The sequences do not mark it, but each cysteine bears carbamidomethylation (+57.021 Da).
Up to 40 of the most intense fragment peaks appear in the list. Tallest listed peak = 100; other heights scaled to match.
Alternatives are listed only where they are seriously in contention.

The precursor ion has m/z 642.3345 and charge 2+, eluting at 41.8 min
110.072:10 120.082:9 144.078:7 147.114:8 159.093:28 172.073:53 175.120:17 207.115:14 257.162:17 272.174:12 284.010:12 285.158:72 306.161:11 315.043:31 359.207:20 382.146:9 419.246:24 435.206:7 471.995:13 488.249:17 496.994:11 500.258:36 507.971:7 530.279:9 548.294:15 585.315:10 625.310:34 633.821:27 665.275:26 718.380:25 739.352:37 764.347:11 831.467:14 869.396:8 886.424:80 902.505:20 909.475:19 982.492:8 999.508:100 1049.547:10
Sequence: NGILFNHESPR
Posterior probability: 99%
Formula: C56H86N18O17; Error: +9.8 ppm; Intensity explained: 64%; Bonds covered: 10 of 10; Protein: GDP-mannose 4,6 dehydratase (GMDS, O60547); Organism: Homo sapiens; Neutral mass: 1282.654 Da; Order taken from the database: none
What each peak is: 110.072 imm. H, 120.082 imm. F, 144.078 a2, 172.073 b2, 175.120 y1, 257.162 a3, 272.174 y2, 285.158 b3, 359.207 y3, 435.206 y7-NH3²⁺, 488.249 y4, 500.258 y8²⁺, 585.315 y10²⁺, 625.310 y5, 633.821 precursor-NH3²⁺, 739.352 y6, 869.396 y7-NH3, 886.424 y7, 999.508 y8

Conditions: The sample originates from Homo sapiens. Fragmentation = HCD.